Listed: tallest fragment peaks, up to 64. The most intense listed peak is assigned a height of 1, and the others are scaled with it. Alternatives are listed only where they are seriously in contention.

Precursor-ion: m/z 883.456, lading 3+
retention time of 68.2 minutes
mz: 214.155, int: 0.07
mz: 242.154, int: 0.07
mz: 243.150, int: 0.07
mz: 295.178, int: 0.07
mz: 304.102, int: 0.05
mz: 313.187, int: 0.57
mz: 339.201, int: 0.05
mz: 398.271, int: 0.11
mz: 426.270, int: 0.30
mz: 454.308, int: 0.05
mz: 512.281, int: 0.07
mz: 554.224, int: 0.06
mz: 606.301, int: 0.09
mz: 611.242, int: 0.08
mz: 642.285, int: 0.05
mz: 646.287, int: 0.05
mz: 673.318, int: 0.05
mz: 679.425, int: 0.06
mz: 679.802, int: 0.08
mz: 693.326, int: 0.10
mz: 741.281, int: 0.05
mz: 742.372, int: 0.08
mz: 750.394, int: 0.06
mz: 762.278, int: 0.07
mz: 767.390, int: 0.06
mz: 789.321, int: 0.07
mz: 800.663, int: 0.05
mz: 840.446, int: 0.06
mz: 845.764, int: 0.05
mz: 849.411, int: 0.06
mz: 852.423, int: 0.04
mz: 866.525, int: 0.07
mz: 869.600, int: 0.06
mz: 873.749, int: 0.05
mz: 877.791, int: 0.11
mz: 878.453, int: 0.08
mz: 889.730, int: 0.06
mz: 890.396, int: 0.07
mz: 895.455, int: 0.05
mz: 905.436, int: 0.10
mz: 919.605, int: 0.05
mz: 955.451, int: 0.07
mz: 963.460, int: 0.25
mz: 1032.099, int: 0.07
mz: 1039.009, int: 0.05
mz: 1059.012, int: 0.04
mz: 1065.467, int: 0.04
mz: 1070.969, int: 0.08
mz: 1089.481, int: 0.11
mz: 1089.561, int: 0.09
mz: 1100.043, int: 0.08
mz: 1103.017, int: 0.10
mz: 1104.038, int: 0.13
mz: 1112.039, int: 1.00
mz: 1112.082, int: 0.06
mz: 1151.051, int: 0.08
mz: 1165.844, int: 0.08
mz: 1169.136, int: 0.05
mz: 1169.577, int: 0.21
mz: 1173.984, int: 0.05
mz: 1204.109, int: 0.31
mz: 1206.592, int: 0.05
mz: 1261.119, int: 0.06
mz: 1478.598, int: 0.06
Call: IQALPTVPVTEEHVGSGLEC[Propionamide]PVC[Propionamide]K
Conf.: low, 60%
Identified fragments:
mz: 214.155, int: 0.07 [a2]
mz: 242.154, int: 0.07 [b2]
mz: 243.150, int: 0.07 [unassigned]
mz: 295.178, int: 0.07 [b3-H2O]
mz: 304.102, int: 0.05 [unassigned]
mz: 313.187, int: 0.57 [b3]
mz: 339.201, int: 0.05 [unassigned]
mz: 398.271, int: 0.11 [unassigned]
mz: 426.270, int: 0.30 [b4]
mz: 454.308, int: 0.05 [unassigned]
mz: 512.281, int: 0.07 [unassigned]
mz: 554.224, int: 0.06 [unassigned]
mz: 606.301, int: 0.09 [unassigned]
mz: 611.242, int: 0.08 [unassigned]
mz: 642.285, int: 0.05 [unassigned]
mz: 646.287, int: 0.05 [unassigned]
mz: 673.318, int: 0.05 [unassigned]
mz: 679.425, int: 0.06 [unassigned]
mz: 679.802, int: 0.08 [unassigned]
mz: 693.326, int: 0.10 [int. PVTEEH]
mz: 741.281, int: 0.05 [unassigned]
mz: 742.372, int: 0.08 [unassigned]
mz: 750.394, int: 0.06 [unassigned]
mz: 762.278, int: 0.07 [unassigned]
mz: 767.390, int: 0.06 [unassigned]
mz: 789.321, int: 0.07 [unassigned]
mz: 800.663, int: 0.05 [unassigned]
mz: 840.446, int: 0.06 [unassigned]
mz: 845.764, int: 0.05 [y23^3+]
mz: 849.411, int: 0.06 [unassigned]
mz: 852.423, int: 0.04 [unassigned]
mz: 866.525, int: 0.07 [unassigned]
mz: 869.600, int: 0.06 [unassigned]
mz: 873.749, int: 0.05 [unassigned]
mz: 877.791, int: 0.11 [precursor-NH3^3+]
mz: 878.453, int: 0.08 [unassigned]
mz: 889.730, int: 0.06 [unassigned]
mz: 890.396, int: 0.07 [unassigned]
mz: 895.455, int: 0.05 [unassigned]
mz: 905.436, int: 0.10 [unassigned]
mz: 919.605, int: 0.05 [unassigned]
mz: 955.451, int: 0.07 [unassigned]
mz: 963.460, int: 0.25 [y17^2+]
mz: 1032.099, int: 0.07 [unassigned]
mz: 1039.009, int: 0.05 [unassigned]
mz: 1059.012, int: 0.04 [unassigned]
mz: 1065.467, int: 0.04 [unassigned]
mz: 1070.969, int: 0.08 [unassigned]
mz: 1089.481, int: 0.11 [unassigned]
mz: 1089.561, int: 0.09 [unassigned]
mz: 1100.043, int: 0.08 [unassigned]
mz: 1103.017, int: 0.10 [y20-H2O^2+]
mz: 1104.038, int: 0.13 [unassigned]
mz: 1112.039, int: 1.00 [y20^2+]
mz: 1112.082, int: 0.06 [unassigned]
mz: 1151.051, int: 0.08 [unassigned]
mz: 1165.844, int: 0.08 [unassigned]
mz: 1169.136, int: 0.05 [unassigned]
mz: 1169.577, int: 0.21 [unassigned]
mz: 1173.984, int: 0.05 [unassigned]
mz: 1204.109, int: 0.31 [y22^2+]
mz: 1206.592, int: 0.05 [unassigned]
mz: 1261.119, int: 0.06 [unassigned]
mz: 1478.598, int: 0.06 [unassigned]

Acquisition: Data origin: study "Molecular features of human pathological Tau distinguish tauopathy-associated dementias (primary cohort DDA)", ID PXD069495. The origin of the sample is Homo sapiens. Protein digestion was performed with trypsin. Instrument: timsTOF Pro.